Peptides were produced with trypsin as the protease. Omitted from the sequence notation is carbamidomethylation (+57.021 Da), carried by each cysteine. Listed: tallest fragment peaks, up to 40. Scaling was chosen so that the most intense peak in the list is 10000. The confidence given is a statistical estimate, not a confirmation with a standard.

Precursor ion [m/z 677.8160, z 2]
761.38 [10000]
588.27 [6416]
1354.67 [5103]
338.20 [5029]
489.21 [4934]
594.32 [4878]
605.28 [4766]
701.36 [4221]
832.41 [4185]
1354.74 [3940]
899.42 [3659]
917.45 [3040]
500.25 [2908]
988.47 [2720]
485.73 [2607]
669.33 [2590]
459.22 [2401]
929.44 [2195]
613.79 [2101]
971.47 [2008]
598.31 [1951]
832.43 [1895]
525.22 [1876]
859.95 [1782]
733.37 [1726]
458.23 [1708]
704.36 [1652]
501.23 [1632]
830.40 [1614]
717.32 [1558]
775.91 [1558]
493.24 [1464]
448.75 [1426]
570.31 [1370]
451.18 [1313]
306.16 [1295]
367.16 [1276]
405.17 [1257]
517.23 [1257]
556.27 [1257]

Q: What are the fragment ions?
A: y3 367.16; y5 525.22; b4 489.21; b5 588.27; b6 701.36; b7 830.40; b8 917.45; b9 988.47; b8-18 899.42; internal ESAY 451.18

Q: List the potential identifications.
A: TMQQVLESAYAN (very high)

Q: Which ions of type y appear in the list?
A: y3 and y5.

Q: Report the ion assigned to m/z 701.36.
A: At m/z 701.36 the ion is b6, which denotes the first 6 residues (TMQQVL), charge 1+.

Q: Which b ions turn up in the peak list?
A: b4, b5, b6, b7, b8 and b9.

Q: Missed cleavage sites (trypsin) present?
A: No, none.